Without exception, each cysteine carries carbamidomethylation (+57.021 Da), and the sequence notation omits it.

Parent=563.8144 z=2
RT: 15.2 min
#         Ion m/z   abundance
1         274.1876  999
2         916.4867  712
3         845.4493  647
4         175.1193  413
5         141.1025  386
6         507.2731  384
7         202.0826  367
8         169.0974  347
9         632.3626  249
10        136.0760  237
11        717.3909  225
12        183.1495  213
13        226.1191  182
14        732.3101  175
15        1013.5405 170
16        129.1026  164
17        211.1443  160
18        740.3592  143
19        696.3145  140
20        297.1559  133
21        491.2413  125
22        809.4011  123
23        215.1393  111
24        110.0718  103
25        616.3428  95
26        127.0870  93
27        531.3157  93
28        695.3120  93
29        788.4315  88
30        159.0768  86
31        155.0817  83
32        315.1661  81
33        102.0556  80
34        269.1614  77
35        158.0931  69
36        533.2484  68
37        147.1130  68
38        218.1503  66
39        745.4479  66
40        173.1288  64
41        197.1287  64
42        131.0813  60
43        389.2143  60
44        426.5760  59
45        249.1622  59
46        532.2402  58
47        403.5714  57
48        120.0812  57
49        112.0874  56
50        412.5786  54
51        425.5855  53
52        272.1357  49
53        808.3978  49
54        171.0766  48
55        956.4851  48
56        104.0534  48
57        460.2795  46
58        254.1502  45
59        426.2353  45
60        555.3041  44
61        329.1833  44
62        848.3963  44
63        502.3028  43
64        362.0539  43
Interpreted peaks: y1 175.12, y2 274.19, y3 389.21, y4 502.30, y5 616.34, y6 717.39, y7 788.43, y8 845.45, y9 916.49, y10 1013.54, y10^2 507.27, b2 211.14, y1-NH3 158.09, a2 183.15, precursor-NH3^2 555.30, int(PA-CO) 141.10, int(PA) 169.10, int(PAG) 226.12, int(PAGA) 297.16, int(TNI) 329.18, immonium R-NH3 112.09
Proposed peptides: {"IPAGATNIDVR": 0.99}
Elemental formula: C48H83N15O16
Calculated monoisotopic mass: 1125.6142 Da
Intensity explained: 58%
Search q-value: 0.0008
From protein: A disintegrin and metalloproteinase with thrombospondin motifs 9 (ADAMTS9, Q9P2N4)
Residues: 772-782
Taxon: Homo sapiens
Observed mass: 1125.614 Da
Residues whose order the peaks leave open: none

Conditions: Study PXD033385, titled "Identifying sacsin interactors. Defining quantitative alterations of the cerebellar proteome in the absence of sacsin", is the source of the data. Organisms in this study: Homo sapiens and Mus musculus. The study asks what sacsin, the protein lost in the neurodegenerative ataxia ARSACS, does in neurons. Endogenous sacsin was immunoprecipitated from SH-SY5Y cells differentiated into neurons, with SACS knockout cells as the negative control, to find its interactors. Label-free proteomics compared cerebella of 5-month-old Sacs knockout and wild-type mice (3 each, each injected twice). Experimental condition: strain: SH-SY5Y; material: SH-SY5Y cells differentiated into neurons; genotype: wild type; treatment: anti-sacsin immunoprecipitation; extract: sacsin immunoprecipitation eluate; method: Q Exactive HF. Enzymatic digestion was performed using trypsin. Which fragmentation method? HCD.